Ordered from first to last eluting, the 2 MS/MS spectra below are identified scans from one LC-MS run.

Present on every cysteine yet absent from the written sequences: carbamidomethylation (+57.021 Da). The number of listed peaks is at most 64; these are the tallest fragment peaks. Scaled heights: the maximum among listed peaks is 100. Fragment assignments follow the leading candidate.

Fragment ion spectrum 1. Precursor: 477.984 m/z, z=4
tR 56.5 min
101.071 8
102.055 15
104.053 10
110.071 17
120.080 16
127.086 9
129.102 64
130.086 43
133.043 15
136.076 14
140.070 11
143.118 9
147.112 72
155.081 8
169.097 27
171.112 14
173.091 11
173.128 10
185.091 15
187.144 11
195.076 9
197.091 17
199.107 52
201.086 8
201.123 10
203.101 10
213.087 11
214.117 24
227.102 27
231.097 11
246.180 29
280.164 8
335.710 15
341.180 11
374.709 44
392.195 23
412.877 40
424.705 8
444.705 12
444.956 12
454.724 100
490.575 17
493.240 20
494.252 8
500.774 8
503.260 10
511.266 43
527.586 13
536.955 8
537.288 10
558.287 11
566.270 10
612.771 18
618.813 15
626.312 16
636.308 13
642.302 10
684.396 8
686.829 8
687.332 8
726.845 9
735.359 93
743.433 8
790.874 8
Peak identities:
y(1): 147.112
y(2): 246.180
y(8)^2+: 503.260
y(10)^2+: 636.308
y(11)^2+: 686.829
y(12)^2+: 735.359
y(12)^3+: 490.575
y(14)^4+: 424.705
b(2): 214.117
y(1)-H2O: 129.102
y(1)-NH3: 130.086
y(5)-H2O: 558.287
y(8)-H2O^2+: 494.252
y(12)-NH3^2+: 726.845
y(13)-H2O^2+: 790.874
b(2)-NH3: 197.091
immonium E: 102.055
immonium H: 110.071
immonium C(cam): 133.043
y(11)^2+ isotope: 687.332
Peptide: VNPEPTHEIRCNSEVK
Estimated probability: 90%
Elemental formula: C79H129N25O28S | Monoisotopic mass: 1907.9160 Da

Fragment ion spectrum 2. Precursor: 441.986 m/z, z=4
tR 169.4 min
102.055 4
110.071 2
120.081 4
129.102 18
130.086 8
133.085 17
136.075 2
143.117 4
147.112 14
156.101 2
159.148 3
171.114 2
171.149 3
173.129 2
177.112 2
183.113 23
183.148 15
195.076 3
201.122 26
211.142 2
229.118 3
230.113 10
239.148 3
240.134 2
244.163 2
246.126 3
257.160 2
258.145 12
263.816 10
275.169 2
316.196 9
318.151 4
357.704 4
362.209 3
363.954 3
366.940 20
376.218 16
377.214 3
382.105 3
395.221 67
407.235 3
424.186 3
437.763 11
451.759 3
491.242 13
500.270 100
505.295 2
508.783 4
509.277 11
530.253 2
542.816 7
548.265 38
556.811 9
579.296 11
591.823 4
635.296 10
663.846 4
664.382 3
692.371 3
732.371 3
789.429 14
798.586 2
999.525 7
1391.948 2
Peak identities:
y(1): 147.112
y(2): 275.169
y(3): 376.218
y(4): 491.242
y(4)^2+: 246.126
y(5): 548.265
y(6): 635.296
y(6)^2+: 318.151
y(12)^2+: 663.846
b(2): 229.118
b(8)^2+: 451.759
b(9)^2+: 509.277
y(1)-H2O: 129.102
y(1)-NH3: 130.086
y(2)-H2O: 257.160
y(2)-NH3: 258.145
y(5)-H2O: 530.253
b(6)-H2O^2+: 357.704
b(7)-H2O^2+: 407.235
b(9)-H2O: 999.525
b(9)-H2O^2+: 500.270
b(10)-H2O^2+: 556.811
a(1): 102.055
a(2): 201.122
internal PI-CO: 183.148
internal PI: 211.142
internal TQ: 230.113
immonium H: 110.071
Peptide: EVPIHRVADISGDTQK
Estimated probability: 99%
Elemental formula: C75H125N23O26 | Monoisotopic mass: 1763.9166 Da

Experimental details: Sample from Homo sapiens. Conditions of this sample: material: colorectal tissue, microdissected cells (FFPE); clinical group: normal mucosa. Proteolysis was carried out with trypsin. Fragmentation technique: HCD.